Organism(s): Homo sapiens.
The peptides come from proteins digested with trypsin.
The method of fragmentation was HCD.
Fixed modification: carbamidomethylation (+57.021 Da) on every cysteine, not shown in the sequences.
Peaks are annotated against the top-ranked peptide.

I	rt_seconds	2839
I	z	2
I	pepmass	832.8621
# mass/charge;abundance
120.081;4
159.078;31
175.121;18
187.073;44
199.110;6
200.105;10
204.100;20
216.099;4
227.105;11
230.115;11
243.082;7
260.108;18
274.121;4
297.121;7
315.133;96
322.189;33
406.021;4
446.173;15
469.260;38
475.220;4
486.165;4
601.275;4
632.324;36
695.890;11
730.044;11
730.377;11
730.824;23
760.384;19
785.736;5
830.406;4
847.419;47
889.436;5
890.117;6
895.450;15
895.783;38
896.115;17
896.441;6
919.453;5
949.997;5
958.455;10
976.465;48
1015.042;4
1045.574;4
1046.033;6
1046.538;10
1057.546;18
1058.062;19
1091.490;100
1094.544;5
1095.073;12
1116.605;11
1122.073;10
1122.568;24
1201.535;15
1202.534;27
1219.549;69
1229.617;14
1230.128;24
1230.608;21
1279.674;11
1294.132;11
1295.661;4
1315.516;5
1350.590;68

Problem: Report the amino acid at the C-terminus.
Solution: Residue: arginine (R).

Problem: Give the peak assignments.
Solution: 175.121 is y1 +R, 322.189 is y2 +F, 469.260 is y3 +F, 632.324 is y4 +Y, 760.384 is y5 +Q, 847.419 is y6 +S, 976.465 is y7 +E, 1091.490 is y8 +D, 1219.549 is y9 +Q, 1350.590 is y10 +M, 187.073 is b2 +DA, 315.133 is b3 +Q, 446.173 is b4 +M, 958.455 is y7-H2O, 1201.535 is y9-H2O, 601.275 is y9-H2O++, 730.824 is y11-H2O++, 297.121 is b3-H2O, 159.078 is a2, 200.105 is int AQ, 216.099 is int SQ, 260.108 is int QM, 120.081 is imm. F

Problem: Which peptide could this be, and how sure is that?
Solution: DAQMQDESQYFFR
ID confidence: 99%